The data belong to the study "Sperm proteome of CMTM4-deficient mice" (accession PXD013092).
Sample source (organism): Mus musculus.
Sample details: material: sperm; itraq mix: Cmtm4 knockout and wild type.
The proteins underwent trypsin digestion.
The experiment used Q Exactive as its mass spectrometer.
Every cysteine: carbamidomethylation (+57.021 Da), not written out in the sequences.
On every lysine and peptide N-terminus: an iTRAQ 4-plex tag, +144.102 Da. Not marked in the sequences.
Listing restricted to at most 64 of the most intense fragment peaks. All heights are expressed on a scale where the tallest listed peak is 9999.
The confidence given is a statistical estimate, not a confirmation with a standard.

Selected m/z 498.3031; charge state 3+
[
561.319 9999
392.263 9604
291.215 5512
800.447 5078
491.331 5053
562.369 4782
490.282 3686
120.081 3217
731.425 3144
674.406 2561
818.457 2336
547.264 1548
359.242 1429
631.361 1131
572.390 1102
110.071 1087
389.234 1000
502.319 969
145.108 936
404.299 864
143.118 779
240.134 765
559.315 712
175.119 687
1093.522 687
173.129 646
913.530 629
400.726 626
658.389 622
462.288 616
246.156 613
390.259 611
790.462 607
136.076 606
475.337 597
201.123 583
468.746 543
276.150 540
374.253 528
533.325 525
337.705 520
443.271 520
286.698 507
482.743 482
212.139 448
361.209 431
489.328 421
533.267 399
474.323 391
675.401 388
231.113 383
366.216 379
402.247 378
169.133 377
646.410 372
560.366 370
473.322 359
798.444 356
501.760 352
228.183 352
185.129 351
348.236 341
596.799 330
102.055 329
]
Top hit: TLMALGSLAVTK
Est. probability: 99%
Modifications: only the fixed ones | Chemical formula: C61[13C]6H121N15[15N]2O18S | Mass error: -4.2 ppm | Backbone bonds with an ion: 11 of 11 | Protein's organism: Mus musculus | Measured neutral mass: 1491.887 Da
Fragment matches:
561.319 → b4
392.263 → y2
291.215 → y1
800.447 → b7-H2O
491.331 → y3
562.369 → y4
490.282 → b3
731.425 → b6
674.406 → b5
818.457 → b7
359.242 → b2
502.319 → y9²⁺
145.108 → tag ion
173.129 → internal-SL-CO
913.530 → b8-H2O
462.288 → a3
246.156 → b1
790.462 → a7
201.123 → internal-SL
374.253 → y2-H2O
533.325 → a4
646.410 → a5
473.322 → y3-H2O
185.129 → internal-AL